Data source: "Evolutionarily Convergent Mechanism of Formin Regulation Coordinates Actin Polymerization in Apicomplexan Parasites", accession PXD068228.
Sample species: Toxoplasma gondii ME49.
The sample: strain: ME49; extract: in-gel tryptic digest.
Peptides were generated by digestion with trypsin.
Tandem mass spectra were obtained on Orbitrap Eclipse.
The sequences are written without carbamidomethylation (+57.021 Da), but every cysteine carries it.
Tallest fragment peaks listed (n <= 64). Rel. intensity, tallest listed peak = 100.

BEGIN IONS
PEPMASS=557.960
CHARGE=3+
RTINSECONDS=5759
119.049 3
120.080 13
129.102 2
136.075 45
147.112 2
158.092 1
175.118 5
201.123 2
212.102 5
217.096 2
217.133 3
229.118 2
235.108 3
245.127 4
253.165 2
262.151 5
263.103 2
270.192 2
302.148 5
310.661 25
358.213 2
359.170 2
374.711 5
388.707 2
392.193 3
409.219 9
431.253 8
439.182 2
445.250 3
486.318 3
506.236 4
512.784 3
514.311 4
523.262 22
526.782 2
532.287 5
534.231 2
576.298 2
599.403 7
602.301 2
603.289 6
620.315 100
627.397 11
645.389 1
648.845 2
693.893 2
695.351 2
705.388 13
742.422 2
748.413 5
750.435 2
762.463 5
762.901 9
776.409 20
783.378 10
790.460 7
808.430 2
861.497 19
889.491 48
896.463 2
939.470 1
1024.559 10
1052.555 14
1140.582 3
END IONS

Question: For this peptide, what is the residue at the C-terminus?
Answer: Arginine, R.

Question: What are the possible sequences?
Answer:
1) FDLRPFLYPNFSR [secure, 99%]

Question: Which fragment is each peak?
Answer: y1 (175.118); y2 (262.151); y3 (409.219); y4 (523.262); y5 (620.315); y5(2+) (310.661); y6 (783.378); y6(2+) (392.193); y7 (896.463); y9 (1140.582); y10(2+) (648.845); y11(2+) (705.388); y12(2+) (762.901); b2 (263.103); b4 (532.287); b6 (776.409); b6(2+) (388.707); b7 (889.491); b7(2+) (445.250); b8 (1052.555); b8(2+) (526.782); y1-NH3 (158.092); y2-NH3 (245.127); y4-NH3 (506.236); y5-H2O (602.301); y5-NH3 (603.289); y5-NH3(2+) (302.148); a2 (235.108); a6 (748.413); a7 (861.497); a8 (1024.559); internal-DL-CO (201.123); internal-PN (212.102); internal-DL (229.118); internal-LR (270.192); internal-PFL (358.213); internal-PNF (359.170); internal-LRPF (514.311); immonium F (120.080); immonium Y (136.075)